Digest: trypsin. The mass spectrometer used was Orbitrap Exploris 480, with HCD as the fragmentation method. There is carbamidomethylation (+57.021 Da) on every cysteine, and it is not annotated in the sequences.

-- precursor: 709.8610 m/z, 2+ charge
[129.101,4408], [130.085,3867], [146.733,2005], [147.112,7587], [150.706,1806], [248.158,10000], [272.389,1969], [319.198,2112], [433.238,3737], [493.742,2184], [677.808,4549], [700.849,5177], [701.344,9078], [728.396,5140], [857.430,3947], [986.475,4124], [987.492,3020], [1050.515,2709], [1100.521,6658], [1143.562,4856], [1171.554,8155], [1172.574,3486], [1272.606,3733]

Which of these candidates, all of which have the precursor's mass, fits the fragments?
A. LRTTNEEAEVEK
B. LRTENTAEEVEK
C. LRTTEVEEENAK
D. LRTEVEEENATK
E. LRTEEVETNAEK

Option D, LRTEVEEENATK.

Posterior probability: 99%
Ion assignments:
ion	m/z
y1	147.112
y2	248.158
y3	319.198
y4	433.238
b6	728.396
b7	857.430
b8	986.475
b8^2	493.742
b9	1100.521
b10	1171.554
b11	1272.606
y1-18	129.101
y1-17	130.085
a10	1143.562
precursor-18^2	700.849
precursor-17^2	701.344